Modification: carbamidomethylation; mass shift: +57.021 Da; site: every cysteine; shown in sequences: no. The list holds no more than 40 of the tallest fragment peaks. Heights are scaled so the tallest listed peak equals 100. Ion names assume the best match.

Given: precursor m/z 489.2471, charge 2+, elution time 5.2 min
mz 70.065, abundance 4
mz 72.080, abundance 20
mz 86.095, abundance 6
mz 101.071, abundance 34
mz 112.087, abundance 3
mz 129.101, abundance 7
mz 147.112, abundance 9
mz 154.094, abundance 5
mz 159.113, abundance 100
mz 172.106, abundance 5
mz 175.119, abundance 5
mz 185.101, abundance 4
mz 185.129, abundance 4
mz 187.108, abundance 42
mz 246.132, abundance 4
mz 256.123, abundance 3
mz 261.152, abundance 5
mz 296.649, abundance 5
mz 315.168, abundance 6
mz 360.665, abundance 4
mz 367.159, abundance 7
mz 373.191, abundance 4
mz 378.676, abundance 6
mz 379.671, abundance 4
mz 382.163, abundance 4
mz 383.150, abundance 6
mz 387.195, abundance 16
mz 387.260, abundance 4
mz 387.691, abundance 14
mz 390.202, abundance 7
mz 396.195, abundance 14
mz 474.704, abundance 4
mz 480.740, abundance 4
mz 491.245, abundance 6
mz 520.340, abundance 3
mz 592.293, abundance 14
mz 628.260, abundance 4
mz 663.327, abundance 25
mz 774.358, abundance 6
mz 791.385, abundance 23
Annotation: 72.080 [imm. V] | 101.071 [imm. Q] | 129.101 [y1-H2O] | 147.112 [y1] | 159.113 [a2] | 187.108 [b2] | 246.132 [y4^2] | 261.152 [y2] | 296.649 [y5^2] | 315.168 [b3] | 387.195 [y7-H2O^2] | 387.691 [y7-NH3^2] | 390.202 [y3] | 396.195 [y7^2] | 480.740 [precursor-NH3^2] | 491.245 [y4] | 592.293 [y5] | 663.327 [y6] | 774.358 [y7-NH3] | 791.385 [y7]
Top hit: SVQATTENK, probability 99%
Mods: none | Calculated mass: 976.4825 Da | Precursor error: -3.0 ppm | Explained intensity: 80% | Bond coverage: 7 of 8 | Source protein: Delta(3,5)-Delta(2,4)-dienoyl-CoA isomerase, mitochondrial (ECH1, Q13011) | Position in protein: 310-318 | Species: Homo sapiens | Observed mass: 976.480 Da | Order taken from the database: S1-V2

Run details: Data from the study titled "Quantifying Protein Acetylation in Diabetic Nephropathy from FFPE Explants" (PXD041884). Derived from Homo sapiens. Sample conditions: material: kidney explant tissue (formalin-fixed paraffin-embedded); clinical group: non-diabetic control. Proteins were subjected to digestion with trypsin. The instrument was 6550 iFunnel Q-TOF LC/MS, and the fragmentation method was CID.